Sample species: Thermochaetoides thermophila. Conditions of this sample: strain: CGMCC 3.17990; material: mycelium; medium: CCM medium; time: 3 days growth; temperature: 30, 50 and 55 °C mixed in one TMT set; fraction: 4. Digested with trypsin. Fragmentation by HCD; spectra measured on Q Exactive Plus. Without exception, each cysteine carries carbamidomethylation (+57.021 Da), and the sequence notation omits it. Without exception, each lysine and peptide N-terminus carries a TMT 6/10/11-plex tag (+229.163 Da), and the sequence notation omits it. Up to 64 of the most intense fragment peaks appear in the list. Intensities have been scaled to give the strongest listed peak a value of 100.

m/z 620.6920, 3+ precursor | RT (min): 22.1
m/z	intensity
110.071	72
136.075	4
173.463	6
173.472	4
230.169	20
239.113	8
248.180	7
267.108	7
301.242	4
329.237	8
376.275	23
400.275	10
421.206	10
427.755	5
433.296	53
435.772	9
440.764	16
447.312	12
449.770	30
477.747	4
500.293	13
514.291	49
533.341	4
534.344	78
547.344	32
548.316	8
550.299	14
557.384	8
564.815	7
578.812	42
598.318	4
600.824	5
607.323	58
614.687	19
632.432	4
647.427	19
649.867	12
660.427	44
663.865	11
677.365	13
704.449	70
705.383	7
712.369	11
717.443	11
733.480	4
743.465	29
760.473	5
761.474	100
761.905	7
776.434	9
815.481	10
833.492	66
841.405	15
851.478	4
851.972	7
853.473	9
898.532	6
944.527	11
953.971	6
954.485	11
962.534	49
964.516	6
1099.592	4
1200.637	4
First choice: VAFITHEEGLTGK - 99%
PTMs: only the fixed ones | Calculated mass: 1859.0558 Da | Error: -0.9 ppm | Order not shown by the fragments: none
Fragment assignments:
110.07,imm. H
230.17,cleaved tag
239.11,int(TH)
267.11,int(HE)
301.24,a1
329.24,b1
376.28,y1
400.28,b2
433.30,y2
440.76,b6-H2O++
449.77,b6++
514.29,b7++
534.34,y3
547.34,b3
550.30,y8++
578.81,b8++
598.32,b9-H2O++
600.82,y9++
607.32,b9++
614.69,prec-H2O+++
632.43,a4
647.43,y4
660.43,b4
663.87,b10++
704.45,y5
705.38,b11-H2O++
733.48,a5
743.47,b5-H2O
761.47,b5
815.48,y6-H2O
833.49,y6
898.53,b6
944.53,y7-H2O
962.53,y7
1099.59,y8
1200.64,y9